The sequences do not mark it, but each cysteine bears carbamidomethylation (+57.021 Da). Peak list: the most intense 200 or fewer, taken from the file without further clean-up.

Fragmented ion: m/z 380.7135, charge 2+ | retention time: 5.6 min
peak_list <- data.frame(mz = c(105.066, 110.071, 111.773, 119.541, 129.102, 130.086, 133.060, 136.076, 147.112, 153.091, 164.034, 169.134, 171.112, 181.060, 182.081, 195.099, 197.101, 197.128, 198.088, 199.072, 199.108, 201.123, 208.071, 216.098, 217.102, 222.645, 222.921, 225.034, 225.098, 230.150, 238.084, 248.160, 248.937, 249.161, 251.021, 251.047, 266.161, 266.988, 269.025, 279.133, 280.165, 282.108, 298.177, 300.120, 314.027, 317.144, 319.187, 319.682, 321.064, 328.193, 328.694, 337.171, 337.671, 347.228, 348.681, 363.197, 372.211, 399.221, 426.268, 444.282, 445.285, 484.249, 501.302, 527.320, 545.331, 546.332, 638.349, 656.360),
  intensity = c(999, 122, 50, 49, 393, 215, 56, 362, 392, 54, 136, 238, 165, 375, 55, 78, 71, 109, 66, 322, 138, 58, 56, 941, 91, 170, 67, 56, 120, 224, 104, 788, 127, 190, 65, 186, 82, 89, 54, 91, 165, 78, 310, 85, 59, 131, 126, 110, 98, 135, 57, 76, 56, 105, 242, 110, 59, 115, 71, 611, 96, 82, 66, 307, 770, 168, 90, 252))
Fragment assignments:
y(1): 147.112
y(2): 248.160
y(3): 347.228
y(4): 444.282
y(4)^2+: 222.645
y(5): 545.331
b(2): 216.098
b(3): 317.144
y(1)-18: 129.102
y(1)-17: 130.086
y(2)-18: 230.150
y(4)-18: 426.268
y(5)-18: 527.320
b(2)-18: 198.088
b(2)-17: 199.072
b(3)-17: 300.120
int. PV-28: 169.134
int. TP-28: 171.112
int. PV: 197.128
int. TP: 199.108
int. VT: 201.123
int. TPV-18: 280.165
int. TPV: 298.177
int. TPVT: 399.221
b(2) isotope: 217.102
y(2) isotope: 249.161
y(4) isotope: 445.285
y(5) isotope: 546.332
First choice: QSTPVTK
Confidence: favoured, 80%
Runners-up: SQTPVTK (outside chance, 10%); SQTTPVK (outside chance, 10%)

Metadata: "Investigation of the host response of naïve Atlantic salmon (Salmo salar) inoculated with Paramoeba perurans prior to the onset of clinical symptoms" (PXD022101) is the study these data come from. The biological material was derived from Salmo salar. Sample conditions: material: blood serum. The digestion used trypsin. Instrument: Q Exactive; fragmentation: HCD.